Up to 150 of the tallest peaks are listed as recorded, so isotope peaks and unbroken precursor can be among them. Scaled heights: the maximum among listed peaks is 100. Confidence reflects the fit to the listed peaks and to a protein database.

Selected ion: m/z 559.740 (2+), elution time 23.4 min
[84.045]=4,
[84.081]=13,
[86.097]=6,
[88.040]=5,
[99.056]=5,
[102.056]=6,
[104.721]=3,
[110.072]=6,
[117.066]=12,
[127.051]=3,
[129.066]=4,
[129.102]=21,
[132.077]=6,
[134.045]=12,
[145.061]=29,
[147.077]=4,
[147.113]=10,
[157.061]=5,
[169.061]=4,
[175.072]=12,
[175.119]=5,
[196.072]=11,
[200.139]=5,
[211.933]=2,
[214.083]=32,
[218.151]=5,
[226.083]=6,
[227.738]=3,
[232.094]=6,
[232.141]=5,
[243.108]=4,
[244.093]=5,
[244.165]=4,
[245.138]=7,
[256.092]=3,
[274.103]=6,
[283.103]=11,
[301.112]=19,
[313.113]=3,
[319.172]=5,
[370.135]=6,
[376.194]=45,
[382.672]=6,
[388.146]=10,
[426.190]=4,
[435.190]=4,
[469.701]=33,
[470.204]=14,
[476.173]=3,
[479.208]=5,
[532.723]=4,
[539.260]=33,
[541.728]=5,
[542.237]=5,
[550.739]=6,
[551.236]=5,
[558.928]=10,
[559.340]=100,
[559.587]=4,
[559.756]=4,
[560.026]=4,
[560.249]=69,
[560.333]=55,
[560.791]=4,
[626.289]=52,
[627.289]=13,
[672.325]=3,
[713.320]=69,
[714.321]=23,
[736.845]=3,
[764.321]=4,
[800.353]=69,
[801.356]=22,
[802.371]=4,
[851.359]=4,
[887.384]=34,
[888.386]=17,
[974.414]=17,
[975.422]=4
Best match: GSSSSSSYGSGR (high, 99%)
Modifications: none; Molecular formula: C42H67N15O21; Share of listed intensity explained: 51%; Cleavages seen: 10 of 11; Measured neutral mass: 1117.465 Da; Stretches of unproven order: G1-S2
Peak labels: 175.119 is y1, 232.141 is y2, 319.172 is y3, 376.194 is y4, 539.260 is y5, 626.289 is y6, 713.320 is y7, 800.353 is y8, 887.384 is y9, 974.414 is y10, 145.061 is b2, 232.094 is b3, 435.190 is y9-H2O 2+, 127.051 is b2-H2O, 214.083 is b3-H2O, 301.112 is b4-H2O, 388.146 is b5-H2O, 117.066 is a2, 550.739 is precursor-H2O 2+, 147.077 is internal-SS-CO, 157.061 is internal-SS-H2O, 175.072 is internal-SS, 551.236 is precursor-H2O 2+ isotope, 627.289 is y6 isotope, 714.321 is y7 isotope, 801.356 is y8 isotope, 888.386 is y9 isotope, 975.422 is y10 isotope

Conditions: The material is from Homo sapiens. Sample conditions: material: glioblastoma cell line cells. Fragmentation was done with HCD.